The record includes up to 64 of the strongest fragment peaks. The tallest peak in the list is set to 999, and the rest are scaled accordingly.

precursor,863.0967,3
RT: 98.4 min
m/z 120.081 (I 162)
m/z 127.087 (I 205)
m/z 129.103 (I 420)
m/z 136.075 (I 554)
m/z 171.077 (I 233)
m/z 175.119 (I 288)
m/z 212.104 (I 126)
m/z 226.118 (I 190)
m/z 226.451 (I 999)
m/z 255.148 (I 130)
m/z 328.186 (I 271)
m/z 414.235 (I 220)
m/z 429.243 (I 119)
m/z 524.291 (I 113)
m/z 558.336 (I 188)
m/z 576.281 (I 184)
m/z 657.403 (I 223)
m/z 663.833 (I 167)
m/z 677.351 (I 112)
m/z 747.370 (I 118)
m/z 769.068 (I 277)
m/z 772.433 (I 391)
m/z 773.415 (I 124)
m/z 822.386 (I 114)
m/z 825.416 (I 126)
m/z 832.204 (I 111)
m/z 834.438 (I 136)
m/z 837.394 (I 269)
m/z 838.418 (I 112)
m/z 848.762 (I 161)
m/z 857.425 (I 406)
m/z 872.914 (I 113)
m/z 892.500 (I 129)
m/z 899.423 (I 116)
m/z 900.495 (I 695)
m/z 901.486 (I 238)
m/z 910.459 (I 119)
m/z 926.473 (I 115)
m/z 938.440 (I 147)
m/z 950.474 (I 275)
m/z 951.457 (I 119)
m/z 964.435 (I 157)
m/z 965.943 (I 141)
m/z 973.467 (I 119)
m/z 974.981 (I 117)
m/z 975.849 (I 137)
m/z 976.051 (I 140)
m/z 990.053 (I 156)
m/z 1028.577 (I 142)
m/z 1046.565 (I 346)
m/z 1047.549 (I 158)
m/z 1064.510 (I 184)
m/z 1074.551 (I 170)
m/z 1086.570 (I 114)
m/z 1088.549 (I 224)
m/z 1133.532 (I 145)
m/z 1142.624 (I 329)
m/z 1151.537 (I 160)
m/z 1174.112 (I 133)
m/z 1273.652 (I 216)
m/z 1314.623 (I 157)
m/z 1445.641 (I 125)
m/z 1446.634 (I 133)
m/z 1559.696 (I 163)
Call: [+43.0058]-TRPEFYLNSYMNKQDVVNAVR
Assignment confidence: speculative
Precursor neutral mass: 2586.268 Da
Assignments:
* 120.081 = immonium F
* 136.075 = immonium Y
* 175.119 = y1
* 558.336 = y5
* 576.281 = b9^2+
* 657.403 = y6
* 772.433 = y7
* 837.394 = b6
* 857.425 = precursor-NH3^3+
* 899.423 = b14-H2O^2+
* 900.495 = y8
* 950.474 = b7
* 965.943 = b15^2+
* 1028.577 = y9
* 1064.510 = b8
* 1133.532 = b9-H2O
* 1142.624 = y10
* 1151.537 = b9
* 1273.652 = y11
* 1314.623 = b10
* 1445.641 = b11
* 1446.634 = b11 M+1
* 1559.696 = b12

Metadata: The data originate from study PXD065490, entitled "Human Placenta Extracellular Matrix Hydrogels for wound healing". Sample species: Homo sapiens. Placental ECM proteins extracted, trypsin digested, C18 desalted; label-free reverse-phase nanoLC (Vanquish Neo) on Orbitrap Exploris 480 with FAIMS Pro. Proteins were subjected to digestion with trypsin. For these measurements the instrument was Orbitrap Exploris 480.